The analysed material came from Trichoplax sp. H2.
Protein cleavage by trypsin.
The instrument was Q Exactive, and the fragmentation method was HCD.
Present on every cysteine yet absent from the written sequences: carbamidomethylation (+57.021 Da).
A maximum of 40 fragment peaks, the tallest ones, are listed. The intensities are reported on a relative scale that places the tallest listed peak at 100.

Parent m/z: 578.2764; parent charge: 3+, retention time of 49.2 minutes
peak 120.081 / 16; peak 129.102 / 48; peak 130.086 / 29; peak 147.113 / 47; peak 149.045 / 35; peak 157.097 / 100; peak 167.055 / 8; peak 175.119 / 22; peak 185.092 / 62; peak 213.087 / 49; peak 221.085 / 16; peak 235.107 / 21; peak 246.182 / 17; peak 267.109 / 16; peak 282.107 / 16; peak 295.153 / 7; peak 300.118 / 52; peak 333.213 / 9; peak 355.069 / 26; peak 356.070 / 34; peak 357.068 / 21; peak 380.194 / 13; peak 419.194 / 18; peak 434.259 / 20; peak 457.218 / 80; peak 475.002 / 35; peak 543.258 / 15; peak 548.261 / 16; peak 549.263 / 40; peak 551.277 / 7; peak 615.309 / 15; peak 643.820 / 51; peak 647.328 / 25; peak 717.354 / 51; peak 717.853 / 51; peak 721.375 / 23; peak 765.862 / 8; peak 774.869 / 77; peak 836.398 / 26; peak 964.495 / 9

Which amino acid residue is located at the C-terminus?
K = lysine.

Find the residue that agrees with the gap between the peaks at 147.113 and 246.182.
Gap: 99.069 | Match: valine (V) | Residue mass: 99.068

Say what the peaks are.
mz,ion
147.11,y(1)
246.18,y(2)
333.21,y(3)
434.26,y(4)
721.38,y(7)
836.40,y(8)
964.50,y(9)
551.28,y(10)++
615.31,y(12)++
643.82,y(13)++
717.35,y(14)++
774.87,y(15)++
549.26,y(16)+++
185.09,b(2)
300.12,b(3)
129.10,y(1)-H2O
130.09,y(1)-NH3
647.33,y(6)-NH3
765.86,y(15)-H2O++
282.11,b(3)-H2O
157.10,a(2)
213.09,int. PD
120.08,imm(F)
717.85,y(14)++ isotope

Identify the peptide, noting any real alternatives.
  SPDFGAGHKDGTETSVK | almost certain